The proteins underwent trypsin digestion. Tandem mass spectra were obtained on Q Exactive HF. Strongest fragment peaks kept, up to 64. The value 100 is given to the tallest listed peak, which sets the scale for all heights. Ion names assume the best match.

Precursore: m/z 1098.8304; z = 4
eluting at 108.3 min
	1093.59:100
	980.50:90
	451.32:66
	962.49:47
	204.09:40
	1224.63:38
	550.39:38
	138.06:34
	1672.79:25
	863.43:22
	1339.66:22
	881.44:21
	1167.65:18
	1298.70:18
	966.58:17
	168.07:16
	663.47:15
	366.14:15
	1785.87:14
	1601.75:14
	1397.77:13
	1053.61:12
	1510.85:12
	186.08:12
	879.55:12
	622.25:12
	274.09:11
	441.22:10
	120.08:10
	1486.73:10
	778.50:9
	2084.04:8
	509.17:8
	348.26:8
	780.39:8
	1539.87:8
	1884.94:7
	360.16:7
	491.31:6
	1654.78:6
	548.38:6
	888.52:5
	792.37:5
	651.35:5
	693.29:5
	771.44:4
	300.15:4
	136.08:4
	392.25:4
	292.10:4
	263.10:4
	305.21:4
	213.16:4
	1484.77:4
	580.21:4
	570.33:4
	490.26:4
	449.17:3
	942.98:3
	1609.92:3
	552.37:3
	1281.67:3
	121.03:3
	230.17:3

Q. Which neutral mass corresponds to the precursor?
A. With 1.00728 as the proton mass, (m/z − 1.00728) × 4 = 4391.292 Da.

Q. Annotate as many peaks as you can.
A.
- 451.32: y1
- 550.39: y2
- 663.47: y3
- 778.50: y4
- 879.55: y5
- 966.58: y6
- 1053.61: y7
- 1167.65: y8
- 1298.70: y9
- 1397.77: y10
- 1510.85: y11
- 1609.92: y12
- 392.25: b1
- 491.31: b2
- 651.35: b3
- 780.39: b4
- 881.44: b5
- 980.50: b6
- 1093.59: b7
- 1224.63: b8
- 1339.66: b9
- 1486.73: b10
- 1601.75: b11
- 1672.79: b12
- 1785.87: b13
- 1884.94: b14
- 2084.04: b16
- 1281.67: y9-NH3
- 863.43: b5-H2O
- 962.49: b6-H2O
- 1654.78: b12-H2O
- 213.16: int. VL
- 263.10: int. DF
- 360.16: int. LMD
- 449.17: int. DFDA
- 509.17: int. MDFD
- 120.08: imm. F
- 305.21: tag ion

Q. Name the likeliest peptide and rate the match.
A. [TMTpro]-SVC[Carbamidomethyl]ETVLMDFDALVQAQTGLGTAAVIVMNSSTDIVK[TMTpro] [firm]

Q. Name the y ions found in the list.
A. y1, y2, y3, y4, y5, y6, y7, y8, y9, y10, y11 and y12.

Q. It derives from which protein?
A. NADH dehydrogenase [ubiquinone] flavoprotein 1, mitochondrial (Ndufv1, A0A8I6ALF5), residues 330 to 365.

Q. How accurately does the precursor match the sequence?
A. The calculated m/z equals 1098.8304; accordingly, the error equals 0.0 ppm.

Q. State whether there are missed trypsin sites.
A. No missed cleavages.